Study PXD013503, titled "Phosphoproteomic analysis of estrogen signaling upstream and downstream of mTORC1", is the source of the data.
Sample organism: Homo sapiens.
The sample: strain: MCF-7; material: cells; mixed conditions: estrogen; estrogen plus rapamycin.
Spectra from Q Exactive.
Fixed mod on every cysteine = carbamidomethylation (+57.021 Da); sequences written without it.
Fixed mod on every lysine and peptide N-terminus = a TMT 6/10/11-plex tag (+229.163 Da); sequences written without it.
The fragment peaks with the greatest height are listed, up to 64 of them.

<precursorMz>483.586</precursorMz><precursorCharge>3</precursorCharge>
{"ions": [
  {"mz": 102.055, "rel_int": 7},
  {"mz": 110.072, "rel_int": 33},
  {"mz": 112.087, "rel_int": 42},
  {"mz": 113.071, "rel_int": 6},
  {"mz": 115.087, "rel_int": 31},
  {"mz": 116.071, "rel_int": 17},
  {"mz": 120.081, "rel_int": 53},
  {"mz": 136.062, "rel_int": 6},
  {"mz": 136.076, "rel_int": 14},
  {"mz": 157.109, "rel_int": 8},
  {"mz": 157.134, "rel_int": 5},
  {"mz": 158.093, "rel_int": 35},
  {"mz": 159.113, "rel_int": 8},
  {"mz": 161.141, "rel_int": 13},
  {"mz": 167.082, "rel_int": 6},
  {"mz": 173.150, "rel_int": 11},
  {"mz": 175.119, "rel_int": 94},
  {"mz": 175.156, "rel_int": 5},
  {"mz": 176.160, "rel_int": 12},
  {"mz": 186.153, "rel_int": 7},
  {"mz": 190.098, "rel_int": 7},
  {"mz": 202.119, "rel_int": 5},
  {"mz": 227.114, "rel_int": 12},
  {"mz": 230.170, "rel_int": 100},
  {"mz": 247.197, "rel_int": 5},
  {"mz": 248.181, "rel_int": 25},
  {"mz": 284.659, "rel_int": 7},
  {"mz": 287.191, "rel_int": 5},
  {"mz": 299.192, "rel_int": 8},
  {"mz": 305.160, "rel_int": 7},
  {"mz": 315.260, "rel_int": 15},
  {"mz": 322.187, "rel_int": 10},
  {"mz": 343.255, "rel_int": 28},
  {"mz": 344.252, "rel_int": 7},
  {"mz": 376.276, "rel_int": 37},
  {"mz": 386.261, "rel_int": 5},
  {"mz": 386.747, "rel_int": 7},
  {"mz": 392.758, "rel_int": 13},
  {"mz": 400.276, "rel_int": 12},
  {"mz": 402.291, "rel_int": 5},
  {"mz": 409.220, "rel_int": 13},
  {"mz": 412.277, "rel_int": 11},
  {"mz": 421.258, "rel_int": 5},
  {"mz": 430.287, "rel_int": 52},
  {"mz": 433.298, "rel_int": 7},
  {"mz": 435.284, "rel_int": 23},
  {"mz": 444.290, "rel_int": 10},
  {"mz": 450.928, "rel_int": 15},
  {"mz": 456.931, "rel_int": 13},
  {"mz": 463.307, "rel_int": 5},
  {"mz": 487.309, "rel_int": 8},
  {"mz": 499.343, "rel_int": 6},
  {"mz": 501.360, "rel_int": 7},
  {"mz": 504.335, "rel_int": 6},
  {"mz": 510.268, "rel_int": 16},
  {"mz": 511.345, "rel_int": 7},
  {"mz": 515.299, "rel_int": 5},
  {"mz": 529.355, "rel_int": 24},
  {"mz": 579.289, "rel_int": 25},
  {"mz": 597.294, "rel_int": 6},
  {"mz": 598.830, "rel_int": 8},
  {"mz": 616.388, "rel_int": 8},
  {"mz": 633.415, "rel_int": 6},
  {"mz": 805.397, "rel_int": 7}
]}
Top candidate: ISVSRS[Phospho]TSFR (prob. 0.95)
Mods: phosphorylation on S6 | Chemical formula: C56[13C]4H103N17[15N]O21P | Intensity explained: 59% | Bonds covered: 9 of 9 | Source protein: Keratin, type I cytoskeletal 18 (KRT18, P05783) | Species: Homo sapiens | Neutral mass: 1447.736 Da | Residues the ladder does not order: none
Fragment ions:
| m/z | ion |
|---|---|
| 175.119 | y1 |
| 322.187 | y2 |
| 409.220 | y3 |
| 510.268 | y4 |
| 343.255 | b1 |
| 430.287 | b2 |
| 529.355 | b3 |
| 616.388 | b4 |
| 386.747 | b5^2+ |
| 157.109 | y1-18 |
| 158.093 | y1-17 |
| 305.160 | y2-17 |
| 579.289 | y5-98 |
| 412.277 | b2-18 |
| 511.345 | b3-18 |
| 421.258 | b6-98^2+ |
| 515.299 | b8-98^2+ |
| 315.260 | a1 |
| 402.291 | a2 |
| 501.360 | a3 |
| 450.928 | prec-98^3+ |
| 112.087 | immonium R-17 |
| 120.081 | immonium F |
| 230.170 | whole tag |
| 344.252 | b1 isotope |